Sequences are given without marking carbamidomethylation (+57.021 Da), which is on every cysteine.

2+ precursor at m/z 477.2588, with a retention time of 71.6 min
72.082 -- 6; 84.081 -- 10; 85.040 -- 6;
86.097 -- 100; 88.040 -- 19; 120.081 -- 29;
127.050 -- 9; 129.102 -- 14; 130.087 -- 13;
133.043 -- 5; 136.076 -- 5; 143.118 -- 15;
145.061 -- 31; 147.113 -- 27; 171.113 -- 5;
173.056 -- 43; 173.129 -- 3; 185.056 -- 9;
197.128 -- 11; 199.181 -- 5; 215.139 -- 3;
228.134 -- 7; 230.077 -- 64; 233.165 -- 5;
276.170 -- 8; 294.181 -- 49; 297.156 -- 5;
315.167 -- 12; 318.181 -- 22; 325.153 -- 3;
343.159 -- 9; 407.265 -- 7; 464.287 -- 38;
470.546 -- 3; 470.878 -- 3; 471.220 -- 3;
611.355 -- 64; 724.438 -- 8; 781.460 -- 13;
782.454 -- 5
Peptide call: DGGLFGIFK
Estimated confidence: 0.99
Formula: C46H68N10O12 | Error: +1.3 ppm | Bonds covered: 7 of 8 | Protein: Ankyrin-2 (PSYICH_LOCUS9290, A0A9P0CU19) | Species: Psylliodes chrysocephalus | Order taken from the database: D1-G2
Peaks accounted for: {"imm K-NH3": 84.081, "imm L/I": 86.097, "a1+": 88.040, "imm F": 120.081, "y1-H2O+": 129.102, "y1-NH3+": 130.087, "internal GL-CO": 143.118, "a2+": 145.061, "y1+": 147.113, "internal GL": 171.113, "b2+": 173.056, "internal GGL": 228.134, "b3+": 230.077, "y2-H2O+": 276.170, "y2+": 294.181, "a4+": 315.167, "internal GLF": 318.181, "b4-H2O+": 325.153, "b4+": 343.159, "y3+": 407.265, "y4+": 464.287, "y5+": 611.355, "y6+": 724.438, "y7+": 781.460}

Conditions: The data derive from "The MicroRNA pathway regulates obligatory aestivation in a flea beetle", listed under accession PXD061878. The sample was taken from Psylliodes chrysocephalus. The protein sample was treated with trypsin for digestion. Note that the data were acquired on Q Exactive with HCD fragmentation.